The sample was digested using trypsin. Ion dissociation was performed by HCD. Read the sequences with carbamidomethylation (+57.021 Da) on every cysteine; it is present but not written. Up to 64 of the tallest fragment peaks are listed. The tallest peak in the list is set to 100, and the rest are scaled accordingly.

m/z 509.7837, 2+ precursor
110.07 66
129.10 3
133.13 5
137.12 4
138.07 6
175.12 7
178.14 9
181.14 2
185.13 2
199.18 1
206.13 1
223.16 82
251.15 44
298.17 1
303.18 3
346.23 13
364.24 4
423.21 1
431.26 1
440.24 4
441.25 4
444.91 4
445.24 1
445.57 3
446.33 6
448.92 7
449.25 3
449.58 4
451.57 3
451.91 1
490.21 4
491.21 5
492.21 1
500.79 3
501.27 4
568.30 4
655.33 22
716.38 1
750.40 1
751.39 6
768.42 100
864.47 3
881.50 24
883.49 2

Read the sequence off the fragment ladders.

Precursor (2+) at m/z 509.7837: neutral mass 1017.553 Da.

The y-ion series, read from the C-terminus, with a start of 19.018 (water plus a proton):
y1 175.12: +156.10 = R
y2 303.18: +128.06 = Q
y3 440.24: +137.06 = H
y4 568.30: +128.06 = Q
y5 655.33: +87.03 = S
y6 768.42: +113.09 = L/I
y7 881.50: +113.08 = L/I
From the last y ion to the whole peptide (MH+): 137.06 = H

b-ion series, N-terminus onward, starting at 1.007 (a proton):
b2 251.15: +250.14 = possibly H + L/I (order not shown)
b3 364.24: +113.09 = L/I
b ion 716.38: +352.14 = unidentified residues
From: last b ion; to: whole peptide (MH+ - H2O); difference: 284.17 = possibly Q + R (order not shown)

Matched peptide: HILSQHQR. Calculated mass: 1017.547 Da. Note that the steps do not separate L from I.

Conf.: very strong, 99%
Assignments: 768.42 [y6]; 223.16 [a2]; 110.07 [imm(H)]; 251.15 [b2]; 881.50 [y7]; 655.33 [y5]; 346.23 [b3-H2O]; 175.12 [y1]; 751.39 [y6-NH3]; 441.25 [y7²⁺]; 568.30 [y4]; 501.27 [parent-NH3²⁺]; 364.24 [b3]; 440.24 [y3]; 500.79 [parent-H2O²⁺]; 303.18 [y2]; 864.47 [y7-NH3]; 423.21 [y3-NH3]; 750.40 [y6-H2O]; 716.38 [b6]